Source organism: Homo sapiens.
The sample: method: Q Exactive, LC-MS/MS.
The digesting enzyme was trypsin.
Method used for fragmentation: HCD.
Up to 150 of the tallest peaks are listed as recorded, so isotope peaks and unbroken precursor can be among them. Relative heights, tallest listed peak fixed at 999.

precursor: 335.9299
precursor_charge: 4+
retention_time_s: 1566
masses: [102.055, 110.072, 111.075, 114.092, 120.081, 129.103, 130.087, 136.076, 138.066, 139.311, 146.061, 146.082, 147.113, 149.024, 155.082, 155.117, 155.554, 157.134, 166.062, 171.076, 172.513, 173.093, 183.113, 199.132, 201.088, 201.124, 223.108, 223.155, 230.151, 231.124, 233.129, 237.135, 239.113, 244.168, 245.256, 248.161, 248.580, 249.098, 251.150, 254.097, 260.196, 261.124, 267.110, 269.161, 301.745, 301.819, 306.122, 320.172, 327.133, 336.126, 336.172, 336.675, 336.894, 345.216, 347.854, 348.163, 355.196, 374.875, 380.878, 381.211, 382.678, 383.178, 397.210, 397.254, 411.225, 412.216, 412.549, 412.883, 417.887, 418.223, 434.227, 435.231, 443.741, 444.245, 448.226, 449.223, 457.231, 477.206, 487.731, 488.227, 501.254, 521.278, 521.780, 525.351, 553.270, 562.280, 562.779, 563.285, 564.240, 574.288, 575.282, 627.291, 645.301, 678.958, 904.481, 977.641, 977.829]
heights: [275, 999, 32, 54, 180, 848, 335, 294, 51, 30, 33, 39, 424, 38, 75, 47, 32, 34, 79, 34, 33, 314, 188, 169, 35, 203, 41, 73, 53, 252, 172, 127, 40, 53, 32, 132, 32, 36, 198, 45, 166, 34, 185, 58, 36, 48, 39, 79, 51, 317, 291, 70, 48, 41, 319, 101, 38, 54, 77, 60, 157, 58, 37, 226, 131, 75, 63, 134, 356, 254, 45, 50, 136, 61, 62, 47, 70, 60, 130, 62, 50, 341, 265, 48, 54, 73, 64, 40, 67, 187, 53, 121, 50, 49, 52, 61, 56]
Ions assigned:
102.055: imm. E
110.072: imm. H
111.075: imm. H iso1
129.103: y_1-H2O
130.087: y_1-NH3
136.076: imm. Y
147.113: y_1
173.093: a_2
199.132: y_3^2+
201.088: b_2
260.196: y_2
347.854: y_8^3+
380.878: y_9^3+
381.211: y_9^3+ iso1
397.254: y_3
443.741: y_7-H2O^2+
444.245: y_7-H2O^2+ iso1
521.278: y_8^2+
521.780: y_8^2+ iso1
525.351: y_4
904.481: y_7
ID: AEVHESYKHLK
Reliability: very high, 99%
Calculated mass: 1339.6884 Da
Precursor error: +1.5 ppm
Bond coverage: 7 of 10
From protein: Peroxisomal acyl-coenzyme A oxidase 1 (ACOX1, Q15067)
Protein's organism: Homo sapiens
Observed mass: 1339.690 Da